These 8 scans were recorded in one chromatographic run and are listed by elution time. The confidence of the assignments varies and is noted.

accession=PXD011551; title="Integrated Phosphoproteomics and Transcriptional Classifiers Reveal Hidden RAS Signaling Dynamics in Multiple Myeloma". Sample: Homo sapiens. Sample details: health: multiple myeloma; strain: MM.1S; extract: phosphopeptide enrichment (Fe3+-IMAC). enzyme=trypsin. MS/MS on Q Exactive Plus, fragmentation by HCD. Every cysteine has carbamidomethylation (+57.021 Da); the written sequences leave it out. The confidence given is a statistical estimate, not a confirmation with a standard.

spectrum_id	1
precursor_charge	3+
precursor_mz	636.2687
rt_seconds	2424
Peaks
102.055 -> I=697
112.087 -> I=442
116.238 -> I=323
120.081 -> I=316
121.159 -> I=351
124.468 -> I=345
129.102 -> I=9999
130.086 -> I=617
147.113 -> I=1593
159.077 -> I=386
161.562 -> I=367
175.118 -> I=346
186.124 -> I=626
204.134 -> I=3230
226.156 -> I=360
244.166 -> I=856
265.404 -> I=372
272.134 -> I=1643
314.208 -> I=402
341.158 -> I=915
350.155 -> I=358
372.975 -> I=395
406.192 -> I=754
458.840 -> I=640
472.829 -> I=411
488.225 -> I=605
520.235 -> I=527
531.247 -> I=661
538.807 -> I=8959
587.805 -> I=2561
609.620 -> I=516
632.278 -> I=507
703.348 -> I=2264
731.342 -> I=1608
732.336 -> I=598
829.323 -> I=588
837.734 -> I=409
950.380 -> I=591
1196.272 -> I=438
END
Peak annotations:
y1 +K	147.113
y2 +G	204.134
y4 +SD	406.192
y5 +N	520.235
y9	950.380
b2 +RD	272.134
b7	829.323
y1-H2O	129.102
y1-NH3	130.086
y2-H2O	186.124
b3-H3PO4	341.158
b4-H3PO4	488.225
b6-H3PO4	632.278
b7-H3PO4	731.342
Imm-R-NH3	112.087
Imm-F	120.081
Leading candidate: RDS[+79.9663]FSGVKDSNNNSDGK, high; or RDSFS[+79.9663]GVKDSNNNSDGK, very low

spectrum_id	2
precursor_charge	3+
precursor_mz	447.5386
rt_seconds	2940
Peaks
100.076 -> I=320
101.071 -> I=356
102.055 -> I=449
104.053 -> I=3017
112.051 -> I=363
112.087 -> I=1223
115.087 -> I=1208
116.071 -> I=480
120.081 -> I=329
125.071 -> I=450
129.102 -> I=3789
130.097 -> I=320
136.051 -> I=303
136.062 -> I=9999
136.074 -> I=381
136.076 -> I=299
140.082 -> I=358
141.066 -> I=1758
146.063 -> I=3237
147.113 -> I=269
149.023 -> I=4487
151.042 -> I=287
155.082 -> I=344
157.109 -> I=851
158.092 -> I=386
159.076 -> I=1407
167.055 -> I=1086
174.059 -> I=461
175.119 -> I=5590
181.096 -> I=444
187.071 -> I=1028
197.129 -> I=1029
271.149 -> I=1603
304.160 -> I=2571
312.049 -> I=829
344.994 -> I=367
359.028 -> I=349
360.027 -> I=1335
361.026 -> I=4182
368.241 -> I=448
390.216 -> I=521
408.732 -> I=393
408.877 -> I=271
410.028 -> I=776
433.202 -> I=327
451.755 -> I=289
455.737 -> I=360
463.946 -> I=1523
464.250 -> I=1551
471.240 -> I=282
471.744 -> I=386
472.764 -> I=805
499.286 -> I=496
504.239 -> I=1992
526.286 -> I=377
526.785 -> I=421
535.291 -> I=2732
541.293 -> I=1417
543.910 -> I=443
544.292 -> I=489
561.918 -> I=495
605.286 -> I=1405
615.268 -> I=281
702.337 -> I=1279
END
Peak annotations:
y1 +R	175.119
y2 +E	304.160
y3 +E	433.202
y4 +A	504.239
y5 +T	605.286
y6 +P	702.337
b1 +[+42.0106]-M	174.059
y1-H2O	157.109
y1-NH3	158.092
y8-H3PO4 2+	471.240
y9-H3PO4 2+	535.291
b4-H3PO4	541.293
b4-H3PO4 2+	271.149
a1	146.063
Imm-E	102.055
Imm-M	104.053
Imm-R-NH3	112.087
Leading candidate: [+42.0106]-MKRT[+79.9663]PTAEER, very high

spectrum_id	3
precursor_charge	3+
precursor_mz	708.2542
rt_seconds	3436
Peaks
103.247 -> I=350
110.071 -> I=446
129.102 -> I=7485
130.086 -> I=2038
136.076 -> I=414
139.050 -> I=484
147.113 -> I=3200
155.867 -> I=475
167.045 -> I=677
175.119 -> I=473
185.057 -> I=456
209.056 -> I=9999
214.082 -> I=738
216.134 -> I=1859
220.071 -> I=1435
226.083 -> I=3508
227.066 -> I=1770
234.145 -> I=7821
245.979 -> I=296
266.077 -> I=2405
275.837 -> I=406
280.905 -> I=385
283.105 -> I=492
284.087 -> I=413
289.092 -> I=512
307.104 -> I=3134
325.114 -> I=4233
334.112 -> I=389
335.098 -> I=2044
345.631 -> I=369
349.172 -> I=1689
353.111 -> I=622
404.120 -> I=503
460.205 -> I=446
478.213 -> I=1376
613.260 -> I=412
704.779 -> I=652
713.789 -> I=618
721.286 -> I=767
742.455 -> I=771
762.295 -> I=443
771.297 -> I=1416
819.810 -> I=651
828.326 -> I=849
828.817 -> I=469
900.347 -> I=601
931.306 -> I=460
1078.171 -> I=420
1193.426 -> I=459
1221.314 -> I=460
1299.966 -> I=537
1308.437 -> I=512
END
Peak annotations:
y1 +K	147.113
y2 +S	234.145
y3 +D	349.172
y4 +E	478.213
b2 +[-17.0265]-QN	226.083
b3 +G	283.105
y1-H2O	129.102
y1-NH3	130.086
y2-H2O	216.134
y4-H2O	460.205
y12-H3PO4 2+	713.789
y13-H3PO4 2+	771.297
y14-H3PO4 2+	828.326
y16-H3PO4 2+	900.347
b2-NH3	209.056
b3-NH3	266.077
b4-NH3	353.111
Imm-Y	136.076
Leading candidate: [-17.0265]-QNGSNDSDRYS[+79.9663]DNEEDSK, low; or [-17.0265]-QNGSNDS[+79.9663]DRYSDNEEDSK, low

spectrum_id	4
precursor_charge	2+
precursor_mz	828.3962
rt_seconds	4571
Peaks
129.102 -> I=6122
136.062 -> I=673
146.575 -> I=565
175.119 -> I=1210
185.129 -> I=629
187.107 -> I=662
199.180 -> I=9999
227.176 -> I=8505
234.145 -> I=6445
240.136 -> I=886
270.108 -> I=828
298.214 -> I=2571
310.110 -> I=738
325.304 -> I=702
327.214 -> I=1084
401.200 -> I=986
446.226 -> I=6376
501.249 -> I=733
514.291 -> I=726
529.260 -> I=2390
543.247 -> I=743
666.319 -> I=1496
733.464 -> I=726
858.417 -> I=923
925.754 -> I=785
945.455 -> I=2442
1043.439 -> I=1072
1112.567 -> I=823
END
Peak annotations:
y2 +SK	234.145
y4 +PD	446.226
y9	1043.439
b2 +IL	227.176
b3 +A	298.214
b5 +TD	514.291
y1-H2O	129.102
y5-H3PO4	529.260
y9-H3PO4	945.455
a2	199.180
int LA	185.129
int VS	187.107
Leading candidate: ILATDVSSKNT[+79.9663]PDSK, moderate; or ILATDVSS[+79.9663]KNTPDSK, very low; or ILATDVS[+79.9663]SKNTPDSK, very low

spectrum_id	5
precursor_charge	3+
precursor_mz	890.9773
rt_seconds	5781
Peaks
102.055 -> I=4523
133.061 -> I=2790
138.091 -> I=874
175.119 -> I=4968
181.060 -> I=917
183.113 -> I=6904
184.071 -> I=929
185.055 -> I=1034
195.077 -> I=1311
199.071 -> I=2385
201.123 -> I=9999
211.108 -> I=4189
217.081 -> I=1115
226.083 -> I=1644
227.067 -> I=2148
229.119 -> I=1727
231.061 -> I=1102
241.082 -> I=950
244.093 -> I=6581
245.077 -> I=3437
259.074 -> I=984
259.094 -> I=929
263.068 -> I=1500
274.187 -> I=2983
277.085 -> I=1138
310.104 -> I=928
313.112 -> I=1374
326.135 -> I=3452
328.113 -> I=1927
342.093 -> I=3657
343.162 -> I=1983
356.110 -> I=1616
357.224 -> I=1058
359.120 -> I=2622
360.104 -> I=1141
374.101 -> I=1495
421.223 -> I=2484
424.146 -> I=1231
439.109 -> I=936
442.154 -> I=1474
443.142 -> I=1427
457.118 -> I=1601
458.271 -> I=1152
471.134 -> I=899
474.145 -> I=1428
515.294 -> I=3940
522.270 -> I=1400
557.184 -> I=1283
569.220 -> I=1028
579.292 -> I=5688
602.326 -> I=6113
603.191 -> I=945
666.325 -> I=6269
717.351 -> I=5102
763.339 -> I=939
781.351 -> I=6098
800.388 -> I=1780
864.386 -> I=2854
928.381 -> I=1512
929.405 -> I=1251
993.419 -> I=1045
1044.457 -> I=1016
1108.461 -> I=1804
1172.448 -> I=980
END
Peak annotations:
y1 +R	175.119
y2 +V	274.187
y3 +M[+15.9949]	421.223
y4 +T	522.270
y5 +G	579.292
y6 +S	666.325
y7 +D	781.351
y8 +M[+15.9949]	928.381
y10 +DE	1172.448
b2 +EV	229.119
y3-CH4SO	357.224
y4-CH4SO	458.271
y5-CH4SO	515.294
y6-CH4SO	602.326
y7-CH4SO	717.351
y7-H2O	763.339
y8-CH4SO	864.386
y10-CH4SO	1108.461
b2-H2O	211.108
b3-H2O	326.135
b5-H2O	569.220
a1	102.055
a2	201.123
int DDE-H2O	342.093
int VDQ	343.162
int DQD	359.120
int DDE	360.104
int DQDD	474.145
Leading candidate: EVDQDDEENS[+79.9663]EEDEM[+15.9949]DSGTM[+15.9949]VR, high

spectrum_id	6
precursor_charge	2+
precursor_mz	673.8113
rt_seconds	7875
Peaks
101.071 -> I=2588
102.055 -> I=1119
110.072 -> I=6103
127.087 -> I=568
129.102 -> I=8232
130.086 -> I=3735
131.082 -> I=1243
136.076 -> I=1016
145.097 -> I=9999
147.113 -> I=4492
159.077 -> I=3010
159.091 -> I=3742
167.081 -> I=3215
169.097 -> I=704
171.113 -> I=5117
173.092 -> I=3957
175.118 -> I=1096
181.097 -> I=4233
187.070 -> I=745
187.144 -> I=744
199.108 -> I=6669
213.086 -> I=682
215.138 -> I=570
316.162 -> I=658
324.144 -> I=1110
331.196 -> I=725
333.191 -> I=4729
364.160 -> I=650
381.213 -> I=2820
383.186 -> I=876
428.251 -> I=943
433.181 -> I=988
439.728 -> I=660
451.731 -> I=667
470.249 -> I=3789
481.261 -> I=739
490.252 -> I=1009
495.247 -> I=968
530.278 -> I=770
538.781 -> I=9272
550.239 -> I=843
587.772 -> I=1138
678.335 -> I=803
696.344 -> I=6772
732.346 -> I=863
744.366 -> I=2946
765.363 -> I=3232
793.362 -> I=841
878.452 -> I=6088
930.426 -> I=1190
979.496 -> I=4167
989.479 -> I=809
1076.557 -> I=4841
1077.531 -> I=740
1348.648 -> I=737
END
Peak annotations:
y1 +K	147.113
y2 +W	333.191
y3 +H	470.249
y5 +PE	696.344
y9 2+	587.772
b2 +TA	173.092
y1-H2O	129.102
y1-NH3	130.086
y2-NH3	316.162
y5-H2O	678.335
y6-H3PO4	765.363
y6-H3PO4 2+	383.186
y7-H3PO4	878.452
y7-H3PO4 2+	439.728
y8-H3PO4	979.496
y8-H3PO4 2+	490.252
y9-H3PO4	1076.557
y9-H3PO4 2+	538.781
a2	145.097
int AP	169.097
int PT-CO	171.113
int PT-H2O	181.097
int TL-CO	187.144
int PT	199.108
int TL	215.138
int HW	324.144
int PEH	364.160
int PEHW	550.239
Imm-E	102.055
Imm-H	110.072
Imm-W	159.091
Leading candidate: TAPTLS[+79.9663]PEHWK, very high

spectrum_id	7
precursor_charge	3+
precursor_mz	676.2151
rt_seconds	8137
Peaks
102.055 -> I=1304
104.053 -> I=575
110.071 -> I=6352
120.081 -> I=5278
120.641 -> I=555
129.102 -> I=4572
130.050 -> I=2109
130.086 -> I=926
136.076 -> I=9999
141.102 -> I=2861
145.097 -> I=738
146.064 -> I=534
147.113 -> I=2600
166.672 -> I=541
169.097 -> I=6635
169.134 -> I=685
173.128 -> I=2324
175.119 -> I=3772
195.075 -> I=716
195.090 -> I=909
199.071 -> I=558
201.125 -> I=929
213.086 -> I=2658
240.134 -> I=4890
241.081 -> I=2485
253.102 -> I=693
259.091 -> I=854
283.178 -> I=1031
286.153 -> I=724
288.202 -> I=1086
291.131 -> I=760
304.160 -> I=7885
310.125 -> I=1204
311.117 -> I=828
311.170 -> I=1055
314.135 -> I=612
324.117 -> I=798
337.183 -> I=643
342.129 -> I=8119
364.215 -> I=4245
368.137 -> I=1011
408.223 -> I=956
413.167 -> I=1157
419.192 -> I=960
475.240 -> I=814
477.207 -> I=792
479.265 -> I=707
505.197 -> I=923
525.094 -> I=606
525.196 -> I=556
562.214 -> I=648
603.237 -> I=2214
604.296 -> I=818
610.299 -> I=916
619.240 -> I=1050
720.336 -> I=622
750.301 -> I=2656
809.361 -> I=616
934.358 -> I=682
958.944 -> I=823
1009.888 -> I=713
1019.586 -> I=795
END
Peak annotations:
y1 +R	175.119
y2 +E	304.160
y3 +D	419.192
b2 +[+42.0106]-MH	311.117
b3 +G	368.137
b4 +H	505.197
b4 2+	253.102
b5 +G	562.214
b6 +G	619.240
b6 2+	310.125
y2-H2O	286.153
y5-H3PO4	603.237
y6-H3PO4	750.301
a1	146.064
int HG	195.090
Imm-E	102.055
Imm-M	104.053
Imm-H	110.071
Imm-F	120.081
Imm-Y	136.076
Leading candidate: [+42.0106]-MHGHGGYDS[+79.9663]DFS[+79.9663]DDER, high; or [+42.0106]-MHGHGGY[+79.9663]DSDFS[+79.9663]DDER, very low

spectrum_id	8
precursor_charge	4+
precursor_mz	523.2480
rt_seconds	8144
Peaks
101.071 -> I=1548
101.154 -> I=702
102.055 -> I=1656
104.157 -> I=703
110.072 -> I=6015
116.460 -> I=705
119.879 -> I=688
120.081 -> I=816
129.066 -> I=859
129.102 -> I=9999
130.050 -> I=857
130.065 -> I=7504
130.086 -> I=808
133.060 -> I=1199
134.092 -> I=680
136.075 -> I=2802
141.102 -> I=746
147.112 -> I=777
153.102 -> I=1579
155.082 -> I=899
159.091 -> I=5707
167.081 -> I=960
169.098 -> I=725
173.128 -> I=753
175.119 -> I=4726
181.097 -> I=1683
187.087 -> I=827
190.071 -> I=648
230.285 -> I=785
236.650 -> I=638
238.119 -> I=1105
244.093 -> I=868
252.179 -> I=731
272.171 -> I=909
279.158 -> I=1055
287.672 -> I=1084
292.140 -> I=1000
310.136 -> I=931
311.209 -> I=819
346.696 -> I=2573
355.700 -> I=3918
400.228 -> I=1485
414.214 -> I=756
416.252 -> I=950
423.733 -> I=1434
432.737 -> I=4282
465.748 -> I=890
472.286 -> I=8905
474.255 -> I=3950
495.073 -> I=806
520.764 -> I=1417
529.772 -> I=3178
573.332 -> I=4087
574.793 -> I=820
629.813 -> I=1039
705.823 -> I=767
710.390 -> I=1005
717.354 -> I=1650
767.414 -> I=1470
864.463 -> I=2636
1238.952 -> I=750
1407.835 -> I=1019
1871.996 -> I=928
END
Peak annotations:
y1 +R	175.119
y4 +PSL	472.286
y4 2+	236.650
y5 +T	573.332
y6 +H	710.390
y6 2+	355.700
y7 +G	767.414
y8 +P	864.463
y8 2+	432.737
b4	416.252
b6 +WD	717.354
y6-H2O 2+	346.696
y8-H2O 2+	423.733
y9-H3PO4 2+	474.255
b3-H2O	311.209
int PG	155.082
int DQ	244.093
int PGH	292.140
Imm-Q	101.071
Imm-E	102.055
Imm-H	110.072
Imm-W	159.091
Leading candidate: KLSSWDQAET[+79.9663]PGHTPSLR, very high